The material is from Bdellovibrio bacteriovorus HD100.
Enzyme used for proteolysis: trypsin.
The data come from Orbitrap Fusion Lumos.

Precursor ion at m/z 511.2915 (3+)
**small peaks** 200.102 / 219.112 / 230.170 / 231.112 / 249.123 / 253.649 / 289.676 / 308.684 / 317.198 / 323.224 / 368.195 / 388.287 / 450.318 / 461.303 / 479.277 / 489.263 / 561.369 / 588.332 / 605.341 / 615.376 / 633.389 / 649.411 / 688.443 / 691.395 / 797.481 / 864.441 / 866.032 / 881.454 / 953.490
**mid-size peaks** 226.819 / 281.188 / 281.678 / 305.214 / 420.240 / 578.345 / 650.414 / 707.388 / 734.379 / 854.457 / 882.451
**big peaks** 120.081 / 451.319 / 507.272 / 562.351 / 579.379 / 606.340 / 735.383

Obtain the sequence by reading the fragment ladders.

The precursor at m/z 511.2915, charge 3+, has a neutral mass of 1530.853 Da.

The y ladder begins at 19.018 (water plus a proton) and is read from the C-terminus:
y1 451.319: +432.301 = K(+304.21)
y2 579.379: +128.060 = Q
y3 650.414: +71.035 = A
y4 797.481: +147.067 = F
Spacing between the final y ion and MH+: 734.38 = a gap that this step does not resolve

Series: b; read from: N-terminus; start: a proton (1.007):
b1 420.240: +419.233 = D with the terminal +304.21
b2 507.272: +87.032 = S
b3 606.340: +99.068 = V
b4 735.383: +129.043 = E
b5 882.451: +147.068 = F
b6 953.490: +71.039 = A
Spacing between the final b ion and MH+ minus water: 560.36 = perhaps K(+304.21) + Q (order unknown)

The sequence assigned to this spectrum is [+304.2071]-DSVEFAQK[+304.2071], and its computed mass is 1530.854 Da.

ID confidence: high
What each peak is:
m/z 120.08: imm. F
m/z 200.10: internal AQ
m/z 219.11: internal FA
m/z 281.68: y2-NH3 2+
m/z 305.21: whole tag
m/z 317.20: y3-NH3 2+
m/z 420.24: b1
m/z 451.32: y1
m/z 479.28: a2
m/z 489.26: b2-H2O
m/z 507.27: b2
m/z 561.37: y2-H2O
m/z 562.35: y2-NH3
m/z 578.35: a3
m/z 579.38: y2
m/z 588.33: b3-H2O
m/z 606.34: b3
m/z 633.39: y3-NH3
m/z 650.41: y3
m/z 707.39: a4
m/z 735.38: b4
m/z 797.48: y4
m/z 854.46: a5
m/z 864.44: b5-H2O
m/z 882.45: b5
m/z 953.49: b6